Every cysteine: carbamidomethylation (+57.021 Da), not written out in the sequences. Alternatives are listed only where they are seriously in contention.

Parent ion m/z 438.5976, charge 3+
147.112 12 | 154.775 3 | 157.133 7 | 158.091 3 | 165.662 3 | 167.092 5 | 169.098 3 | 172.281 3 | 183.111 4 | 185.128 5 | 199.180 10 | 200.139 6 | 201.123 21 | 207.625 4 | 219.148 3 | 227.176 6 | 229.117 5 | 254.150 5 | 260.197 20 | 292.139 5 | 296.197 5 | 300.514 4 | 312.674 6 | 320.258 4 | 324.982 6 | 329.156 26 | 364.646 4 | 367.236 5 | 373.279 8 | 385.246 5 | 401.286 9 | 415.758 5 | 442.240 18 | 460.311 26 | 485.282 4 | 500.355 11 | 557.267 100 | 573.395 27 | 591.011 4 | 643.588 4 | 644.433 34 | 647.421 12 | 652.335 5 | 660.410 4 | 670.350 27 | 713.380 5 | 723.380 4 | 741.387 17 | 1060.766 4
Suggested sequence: RGDIDLALSLLK, near certain
Formula: C58H104N16O18
Precursor error: -0.4 ppm
Explained intensity: 74%
Backbone bonds with an ion: 9 of 11
Residues whose order the peaks leave open: R1-D3
Interpreted peaks:
147.112  y1
157.133  internal LA-CO
183.111  internal LS-H2O
185.128  internal LA
199.180  internal LL-CO
201.123  internal LS
227.176  internal LL
229.117  internal DI
260.197  y2
329.156  b3
373.279  y3
385.246  internal LALS
442.240  b4
460.311  y4
557.267  b5
573.395  y5
644.433  y6
652.335  b6-H2O
670.350  b6
723.380  b7-H2O
741.387  b7

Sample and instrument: The analysed material came from Arabidopsis thaliana. The digest was prepared with trypsin.